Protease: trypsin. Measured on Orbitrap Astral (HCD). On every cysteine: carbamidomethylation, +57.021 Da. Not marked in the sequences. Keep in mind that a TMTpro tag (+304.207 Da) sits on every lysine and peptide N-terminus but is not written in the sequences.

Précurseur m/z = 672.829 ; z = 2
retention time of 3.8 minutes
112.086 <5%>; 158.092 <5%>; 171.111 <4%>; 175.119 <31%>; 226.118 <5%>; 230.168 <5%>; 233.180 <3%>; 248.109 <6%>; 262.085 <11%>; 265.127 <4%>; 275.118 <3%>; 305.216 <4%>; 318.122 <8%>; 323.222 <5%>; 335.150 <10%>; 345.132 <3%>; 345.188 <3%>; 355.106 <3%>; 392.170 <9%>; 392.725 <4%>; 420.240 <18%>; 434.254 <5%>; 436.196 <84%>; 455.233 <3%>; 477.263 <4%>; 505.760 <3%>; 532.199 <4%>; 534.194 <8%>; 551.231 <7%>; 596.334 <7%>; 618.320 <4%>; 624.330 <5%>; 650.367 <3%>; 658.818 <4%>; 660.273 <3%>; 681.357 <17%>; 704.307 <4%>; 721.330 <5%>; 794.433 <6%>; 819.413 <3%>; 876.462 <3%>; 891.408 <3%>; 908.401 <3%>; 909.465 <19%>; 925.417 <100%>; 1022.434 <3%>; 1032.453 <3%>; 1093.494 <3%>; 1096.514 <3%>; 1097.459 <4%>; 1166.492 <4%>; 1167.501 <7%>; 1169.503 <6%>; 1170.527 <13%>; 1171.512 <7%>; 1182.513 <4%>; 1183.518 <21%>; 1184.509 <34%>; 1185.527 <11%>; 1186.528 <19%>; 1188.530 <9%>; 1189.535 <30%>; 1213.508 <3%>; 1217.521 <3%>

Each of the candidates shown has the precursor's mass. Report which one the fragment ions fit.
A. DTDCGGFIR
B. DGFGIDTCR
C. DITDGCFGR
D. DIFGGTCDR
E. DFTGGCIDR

B fits best. b and y ions matched in the spectrum: 4 for A, 13 for B, 4 for C, 6 for D and 4 for E.

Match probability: 99%
Explained peaks: y8 = 925.417, y3 = 436.196, y1 = 175.119, b6 = 909.465, b1 = 420.240, b4 = 681.357, b8 = 1170.527, int. TC = 262.085, y2 = 335.150, y2-NH3 = 318.122, y4-NH3 = 534.194, y4 = 551.231, a3 = 596.334, b5 = 794.433, Imm-R-NH3 = 112.086, b3 = 624.330, y1-NH3 = 158.092, y6 = 721.330, b2 = 477.263, y6-NH3 = 704.307, intact tag = 305.216, int. GI = 171.111, y8-NH3 = 908.401